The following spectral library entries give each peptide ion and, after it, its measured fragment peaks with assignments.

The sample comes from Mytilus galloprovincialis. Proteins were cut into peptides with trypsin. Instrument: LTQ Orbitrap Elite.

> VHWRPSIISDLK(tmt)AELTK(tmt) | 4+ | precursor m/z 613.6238
110.071   69 [immonium H];
120.081   6;
158.137   5;
159.093   8 [immonium W];
164.119   8;
166.062   42;
175.120   5;
176.141   5;
176.148   12;
186.154   6;
188.161   6;
209.141   16 [a2];
220.109   18;
230.172   87 [whole tag];
237.136   32 [b2];
248.183   35;
251.249   57;
253.256   67;
255.250   77;
257.257   100;
257.269   98;
259.264   92;
259.276   77;
309.136   6;
313.247   6;
326.163   21;
343.191   6;
376.278   21 [y1];
402.217   5;
422.298   7;
436.798   9;
438.276   25;
445.807   48;
477.327   31 [y2];
511.823   6;
590.410   22 [y3];
664.334   8;
673.411   9 [internal SDLK(tmt)];
683.884   7;
688.434   5 [y8^2];
713.425   5;
716.456   5;
719.452   12 [y4];
731.948   7 [y9^2];
749.422   19;
763.401   8 [b6];
790.494   18 [y5];
848.495   26 [a7];
876.489   7 [b7];
888.546   5 [y12^2];
955.497   11;
1029.603   9 [b16-H2O^2];
1192.633   7;
1210.638   8;
1218.742   5;
1260.838   12 [y7];
1305.760   12;
1345.690   5;
1366.762   5;
1396.801   6;
1419.865   7;
1899.059   6;
1925.557   7;
1963.754   8
Estimated confidence: 99%

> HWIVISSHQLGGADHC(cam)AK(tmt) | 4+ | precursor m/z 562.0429
110.071   100 [immonium H];
133.043   2 [immonium C(cam)];
155.093   5;
159.092   12 [immonium W];
165.077   2;
169.076   3;
170.060   2;
185.165   7 [internal IV-CO];
195.088   2;
197.103   2 [internal SH-CO];
197.129   2;
200.143   1;
213.160   5 [internal IV];
214.155   2;
225.098   6 [internal SH];
227.155   2;
230.170   12 [whole tag];
248.181   5;
251.129   2;
251.248   11;
253.094   2 [internal DH];
253.254   12;
255.149   3;
255.249   11;
255.261   10;
257.256   10;
257.268   10;
259.122   2;
259.262   10;
261.268   7;
266.125   5 [internal HQ];
272.176   14 [internal WI-CO];
290.162   5;
294.120   2 [internal SSH-H2O];
296.151   24 [a2];
300.171   6 [internal WI];
312.130   3 [internal SSH];
324.146   20 [b2];
329.157   2;
353.156   4 [internal SHQ];
373.165   2;
376.276   14 [y1];
399.238   2 [internal WIV];
410.178   2;
419.219   4 [b3-H2O];
437.230   9 [b3];
438.175   1;
440.189   4 [internal SSHQ];
447.313   22 [y2];
523.261   2;
536.299   7 [b4];
553.273   4;
607.343   23 [y3];
649.380   3 [b5];
679.316   2;
721.389   1;
744.402   10 [y4];
765.420   2;
805.431   2 [b7-H2O];
859.431   4 [y5];
987.474   2;
1044.514   3 [y8];
1157.579   4;
1268.611   4
Estimated confidence: 99%

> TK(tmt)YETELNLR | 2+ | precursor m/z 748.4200
102.055   4 [immonium E];
116.070   3;
136.076   9 [immonium Y];
156.114   2;
158.093   6 [y1-NH3];
175.119   26 [y1];
188.160   3;
200.140   6;
203.102   3;
213.088   2;
215.140   2;
228.134   6;
230.170   23 [whole tag];
231.098   9;
251.247   15;
253.242   19;
255.249   14;
255.261   41;
259.262   37;
259.274   100;
271.176   6 [y2-NH3];
288.202   3 [y2];
293.113   4;
342.130   3;
368.194   3;
376.151   3 [internal YET-H2O];
385.220   7 [y3-NH3];
386.260   8;
394.161   3 [internal YET];
402.247   4 [y3];
415.287   2;
459.312   19 [b2];
498.304   2 [y4-NH3];
515.330   15 [y4];
521.237   2;
523.205   3 [internal YETE];
594.382   2 [a3];
622.376   10 [b3];
644.373   4 [y5];
723.423   3 [a4];
745.420   12 [y6];
751.419   15 [b4];
852.464   8 [b5];
874.461   4 [y7];
909.479   3;
937.477   2;
953.515   9 [a6];
981.508   21 [b6];
1037.525   14 [y8];
1094.592   3 [b7];
1208.644   4 [b8];
1209.628   2;
1266.659   7;
1276.656   3;
1293.673   3;
1294.678   21;
1297.678   3;
1320.677   13;
1323.691   3;
1337.705   12;
1338.704   85;
1341.716   4;
1451.804   4;
1495.830   17 [precursor]
Estimated confidence: 99%

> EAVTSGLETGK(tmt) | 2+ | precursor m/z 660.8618
102.054   9 [a1];
143.081   3;
143.117   16 [internal AV-CO];
145.060   3 [internal SG];
155.081   19;
161.091   7 [internal TS-CO];
171.076   16 [internal TS-H2O];
171.112   9 [internal AV];
173.091   70 [a2];
173.128   9 [internal VT-CO];
173.149   5;
183.076   32 [b2-H2O];
183.112   9 [internal VT-H2O];
185.091   3;
189.086   7 [internal TS];
201.086   100 [b2];
201.123   19 [internal VT];
213.086   7;
228.097   24 [internal TSG-H2O];
230.169   62 [whole tag];
243.096   4;
246.107   13 [internal TSG];
253.253   34;
254.149   15;
255.248   32;
256.092   3;
257.254   25;
257.266   26;
258.144   7 [internal SGL];
259.261   33;
259.273   34;
270.143   3;
272.160   8 [a3];
282.144   10 [b3-H2O];
300.119   3;
300.154   14 [b3];
327.128   3;
330.270   3;
331.197   6;
341.180   3;
359.192   4 [internal AVTS];
365.180   7;
376.274   30 [y1];
383.192   14 [b4-H2O];
387.186   3 [internal SGLE];
401.201   5 [b4];
428.175   4;
433.295   71 [y2];
452.213   3;
490.318   3;
509.233   3;
515.206   5;
516.333   4 [y3-H2O];
527.242   4 [b6-H2O];
534.343   92 [y3];
537.289   4;
645.374   24 [y4-H2O];
663.385   76 [y4];
776.469   23 [y5];
833.490   47 [y6];
902.512   5 [y7-H2O];
920.521   45 [y7];
1003.562   5 [y8-H2O];
1021.569   26 [y8]
Estimated confidence: 99%